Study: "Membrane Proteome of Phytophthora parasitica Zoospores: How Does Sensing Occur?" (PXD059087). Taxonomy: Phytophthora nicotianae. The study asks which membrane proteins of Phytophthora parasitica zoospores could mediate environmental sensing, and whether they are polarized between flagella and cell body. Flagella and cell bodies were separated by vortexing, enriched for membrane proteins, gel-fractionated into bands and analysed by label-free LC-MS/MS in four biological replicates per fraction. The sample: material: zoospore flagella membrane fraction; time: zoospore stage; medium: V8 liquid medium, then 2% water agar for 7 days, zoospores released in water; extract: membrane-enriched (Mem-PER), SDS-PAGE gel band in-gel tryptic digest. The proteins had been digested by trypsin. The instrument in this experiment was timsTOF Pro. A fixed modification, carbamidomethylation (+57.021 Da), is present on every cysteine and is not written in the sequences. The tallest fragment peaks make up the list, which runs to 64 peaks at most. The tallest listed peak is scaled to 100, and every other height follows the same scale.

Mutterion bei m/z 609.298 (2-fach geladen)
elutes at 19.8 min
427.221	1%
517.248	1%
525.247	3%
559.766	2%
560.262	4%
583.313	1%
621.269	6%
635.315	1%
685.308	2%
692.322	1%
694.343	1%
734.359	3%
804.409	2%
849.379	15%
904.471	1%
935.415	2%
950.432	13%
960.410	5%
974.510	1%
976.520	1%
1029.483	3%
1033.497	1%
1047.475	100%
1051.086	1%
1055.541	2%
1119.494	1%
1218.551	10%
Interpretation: VAPTDIEEGMR 99%
Formula: C50H84N14O19S; Monoisotopic mass: 1216.5758 Da; Share of listed intensity explained: 78%; Backbone bonds with an ion: 6 of 10; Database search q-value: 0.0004; Precursor neutral mass: 1216.581 Da; Stretches of unproven order: E7-R11
Fragment ions:
internal PTDI 427.22
y10^2+ 559.77
y5 621.27
internal PTDIEE 685.31
y6 734.36
y7 849.38
y8 950.43
y9-18 1029.48
y9 1047.48